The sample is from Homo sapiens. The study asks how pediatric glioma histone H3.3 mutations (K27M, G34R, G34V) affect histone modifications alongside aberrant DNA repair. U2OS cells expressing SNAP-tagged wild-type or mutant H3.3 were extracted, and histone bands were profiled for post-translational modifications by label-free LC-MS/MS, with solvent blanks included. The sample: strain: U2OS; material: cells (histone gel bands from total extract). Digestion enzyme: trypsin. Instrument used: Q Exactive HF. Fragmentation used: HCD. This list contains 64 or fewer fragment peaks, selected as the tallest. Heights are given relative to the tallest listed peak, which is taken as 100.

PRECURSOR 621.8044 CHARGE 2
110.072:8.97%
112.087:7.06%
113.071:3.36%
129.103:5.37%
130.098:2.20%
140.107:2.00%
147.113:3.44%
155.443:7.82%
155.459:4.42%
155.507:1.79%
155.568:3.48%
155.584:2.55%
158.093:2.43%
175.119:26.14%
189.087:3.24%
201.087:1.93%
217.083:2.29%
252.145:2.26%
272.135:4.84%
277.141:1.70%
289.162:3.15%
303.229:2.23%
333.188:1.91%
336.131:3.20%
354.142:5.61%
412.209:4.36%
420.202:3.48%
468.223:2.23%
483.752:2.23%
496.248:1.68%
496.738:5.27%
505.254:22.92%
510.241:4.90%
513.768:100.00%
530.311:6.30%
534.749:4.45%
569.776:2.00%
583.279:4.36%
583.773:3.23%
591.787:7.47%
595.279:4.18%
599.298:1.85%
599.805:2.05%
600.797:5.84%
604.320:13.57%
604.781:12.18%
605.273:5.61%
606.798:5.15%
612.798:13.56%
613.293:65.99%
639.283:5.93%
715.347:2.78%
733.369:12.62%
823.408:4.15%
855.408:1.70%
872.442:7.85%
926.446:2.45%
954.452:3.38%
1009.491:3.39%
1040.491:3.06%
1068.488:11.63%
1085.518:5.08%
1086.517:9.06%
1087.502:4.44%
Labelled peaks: 513.768 y7++; 613.293 precursor-NH3++; 175.119 y1; 505.254 y7-NH3++; 604.320 y4; 612.798 precursor-H2O++; 733.369 y5; 1068.488 b8; 110.072 imm H; 872.442 y6-NH3; 112.087 imm R-NH3; 639.283 b5; 354.142 b3; 510.241 b4; 272.135 y2-NH3; 534.749 b8++; 412.209 b6++; 823.408 b6; 420.202 y3; 1009.491 y7-NH3; 954.452 b7; 189.087 a2; 336.131 b3-H2O; 289.162 y2; 1040.491 a8; 158.093 y1-NH3; 217.083 b2; 569.776 y8-NH3++
Sequence: SEHREK[Propionyl]MNR [probable]
Mass error: +0.6 ppm
Matched intensity: 71%
Bond coverage: 7 of 8
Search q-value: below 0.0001
Source protein: Dihydrolipoyllysine-residue succinyltransferase component of 2-oxoglutarate dehydrogenase complex, mitochondrial (DLST, P36957)
Residues: 221-229
Organism: Homo sapiens
Residues the ladder does not order: S1-E2